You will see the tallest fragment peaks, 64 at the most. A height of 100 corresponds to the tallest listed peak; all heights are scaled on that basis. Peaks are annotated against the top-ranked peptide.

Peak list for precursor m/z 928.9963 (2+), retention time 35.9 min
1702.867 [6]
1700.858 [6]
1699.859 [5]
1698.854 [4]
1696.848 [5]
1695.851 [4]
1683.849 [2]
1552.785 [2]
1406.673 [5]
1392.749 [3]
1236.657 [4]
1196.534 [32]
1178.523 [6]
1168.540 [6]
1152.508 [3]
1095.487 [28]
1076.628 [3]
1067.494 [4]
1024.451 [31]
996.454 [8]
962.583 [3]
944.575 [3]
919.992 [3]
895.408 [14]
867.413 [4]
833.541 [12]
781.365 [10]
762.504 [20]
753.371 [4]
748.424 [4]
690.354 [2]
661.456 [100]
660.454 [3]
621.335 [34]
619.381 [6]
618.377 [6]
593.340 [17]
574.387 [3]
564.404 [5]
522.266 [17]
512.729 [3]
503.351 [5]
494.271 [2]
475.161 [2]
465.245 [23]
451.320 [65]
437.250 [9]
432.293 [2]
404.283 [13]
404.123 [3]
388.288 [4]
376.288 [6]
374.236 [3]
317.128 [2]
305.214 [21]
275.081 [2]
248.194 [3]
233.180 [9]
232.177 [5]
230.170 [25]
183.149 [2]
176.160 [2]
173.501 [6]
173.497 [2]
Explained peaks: 275.081: internal C(cam)N | 305.214: intact tag | 317.128: internal GVC(cam) | 404.123: internal C(cam)NE | 437.250: a_1 | 451.320: y_1 | 465.245: b_1 | 475.161: internal C(cam)NEA | 494.271: a_2 | 522.266: b_2 | 564.404: y_2 | 593.340: a_3 | 621.335: b_3 | 661.456: y_3 | 753.371: a_4 | 762.504: y_4 | 781.365: b_4 | 833.541: y_5 | 867.413: a_5 | 895.408: b_5 | 919.992: precursor-H2O²⁺ | 944.575: y_6-H2O | 962.583: y_6 | 996.454: a_6 | 1024.451: b_6 | 1067.494: a_7 | 1076.628: y_7 | 1095.487: b_7 | 1168.540: a_8 | 1178.523: b_8-H2O | 1196.534: b_8 | 1236.657: y_8 | 1392.749: y_10 | 1406.673: b_10
Shortlist:
* (tmtpro)-C(cam)GVC(cam)NEATPIK(tmtpro), probability 0.99
Modifications: a TMTpro tag on the N-terminus, carbamidomethylation on C1, carbamidomethylation on C4 and a TMTpro tag on K11 | Precursor mass error: -0.0 ppm | Matched intensity: 77% | Cleavages seen: 10 of 10 | Source protein: Type 1 phosphatidylinositol 4,5-bisphosphate 4-phosphatase (Pip4p1, Q5PPM8) | Observed mass: 1855.978 Da | Order not shown by the fragments: none

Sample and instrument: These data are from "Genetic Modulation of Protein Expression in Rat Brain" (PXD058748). The sample derives from Rattus norvegicus. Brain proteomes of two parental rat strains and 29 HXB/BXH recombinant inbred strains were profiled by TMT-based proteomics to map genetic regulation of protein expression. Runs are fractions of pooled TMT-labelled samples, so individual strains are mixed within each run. Sample details: material: whole brain. Enzyme: trypsin. Spectra were recorded on Orbitrap Fusion using HCD fragmentation.